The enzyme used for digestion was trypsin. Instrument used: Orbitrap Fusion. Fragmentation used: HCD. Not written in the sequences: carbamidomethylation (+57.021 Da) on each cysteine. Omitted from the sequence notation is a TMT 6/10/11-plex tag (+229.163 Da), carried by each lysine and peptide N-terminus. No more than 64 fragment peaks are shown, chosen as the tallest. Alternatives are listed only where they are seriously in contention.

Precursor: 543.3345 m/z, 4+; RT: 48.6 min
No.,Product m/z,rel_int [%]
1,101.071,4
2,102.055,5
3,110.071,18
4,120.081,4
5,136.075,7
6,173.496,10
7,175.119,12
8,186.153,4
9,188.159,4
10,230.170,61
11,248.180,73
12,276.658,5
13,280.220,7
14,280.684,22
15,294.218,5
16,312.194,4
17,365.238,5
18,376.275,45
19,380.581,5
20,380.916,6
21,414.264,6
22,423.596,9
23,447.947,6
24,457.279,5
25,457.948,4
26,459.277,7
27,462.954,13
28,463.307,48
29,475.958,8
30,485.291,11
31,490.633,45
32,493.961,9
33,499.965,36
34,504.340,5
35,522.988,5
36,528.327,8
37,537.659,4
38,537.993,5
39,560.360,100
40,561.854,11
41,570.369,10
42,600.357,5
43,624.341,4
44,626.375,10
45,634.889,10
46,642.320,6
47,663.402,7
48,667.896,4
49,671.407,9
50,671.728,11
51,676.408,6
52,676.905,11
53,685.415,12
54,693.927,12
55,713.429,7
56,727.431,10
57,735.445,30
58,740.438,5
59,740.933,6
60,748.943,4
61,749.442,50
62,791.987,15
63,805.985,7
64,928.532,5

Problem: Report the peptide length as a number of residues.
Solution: The peptide has 13 residues.

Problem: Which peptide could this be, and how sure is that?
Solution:
1. KAPLRDETQLPSK (99%)

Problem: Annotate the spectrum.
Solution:
560.360  y3
230.170  intact tag
749.442  b9 2+
463.307  y2
376.275  y1
499.965  b9 3+
280.684  y3 2+
685.415  b8 2+
561.854  b6-NH3 2+
676.905  b8-NH3 2+
626.375  b7-NH3 2+
570.369  b6 2+
634.889  b7 2+
423.596  b7 3+
805.985  b10 2+
676.408  b8-H2O 2+
740.933  b9-NH3 2+
380.916  b6 3+ iso1
457.279  b8 3+
102.055  imm. E
380.581  b6 3+
504.340  b5-NH3 2+
294.218  b1 2+
537.993  b10 3+ iso1
740.438  b9-H2O 2+
537.659  b10 3+
101.071  imm. Q